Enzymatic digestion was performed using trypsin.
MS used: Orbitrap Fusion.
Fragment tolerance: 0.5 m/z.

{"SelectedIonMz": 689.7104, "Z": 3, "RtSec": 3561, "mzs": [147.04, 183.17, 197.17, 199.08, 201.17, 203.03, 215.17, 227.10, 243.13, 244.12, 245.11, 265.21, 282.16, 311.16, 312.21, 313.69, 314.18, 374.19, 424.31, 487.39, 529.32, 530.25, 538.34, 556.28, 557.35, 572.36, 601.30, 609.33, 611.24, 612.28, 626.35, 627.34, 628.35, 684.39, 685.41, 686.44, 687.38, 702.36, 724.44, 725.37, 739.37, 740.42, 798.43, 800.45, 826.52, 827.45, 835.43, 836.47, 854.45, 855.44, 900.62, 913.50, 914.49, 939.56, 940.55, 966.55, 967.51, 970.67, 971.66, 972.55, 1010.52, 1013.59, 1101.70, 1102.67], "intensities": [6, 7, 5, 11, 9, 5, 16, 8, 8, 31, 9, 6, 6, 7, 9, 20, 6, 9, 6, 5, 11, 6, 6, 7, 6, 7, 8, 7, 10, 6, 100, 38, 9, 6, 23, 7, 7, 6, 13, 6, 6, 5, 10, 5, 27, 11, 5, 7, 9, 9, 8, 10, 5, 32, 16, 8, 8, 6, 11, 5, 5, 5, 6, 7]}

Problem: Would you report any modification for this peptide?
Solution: The answer is no.

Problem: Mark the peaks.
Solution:
147.04: y1
215.17: a2
227.10: y2-NH3
243.13: b2
244.12: y2
312.21: a3
572.36: y5
611.24: b6
626.35: b12-H2O²⁺
685.41: y6
686.44: y6 M+1
739.37: b7
798.43: y7
835.43: b8-H2O
966.55: b9
970.67: y9
1101.70: y10

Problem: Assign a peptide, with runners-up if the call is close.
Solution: ELPPSSQNIMATILQSIPK
Match confidence: 99%
Not ruled out: -

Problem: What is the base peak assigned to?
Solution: The ion b12-H2O²⁺ accounts for m/z 626.35: the first 12 residues (ELPPSSQNIMAT), charge 2+ after loss of water.

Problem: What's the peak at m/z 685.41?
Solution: At m/z 685.41 the ion is y6, which denotes the last 6 residues (LQSIPK), charge 1+.

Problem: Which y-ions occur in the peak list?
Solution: y1, y2, y5, y6, y7, y9 and y10.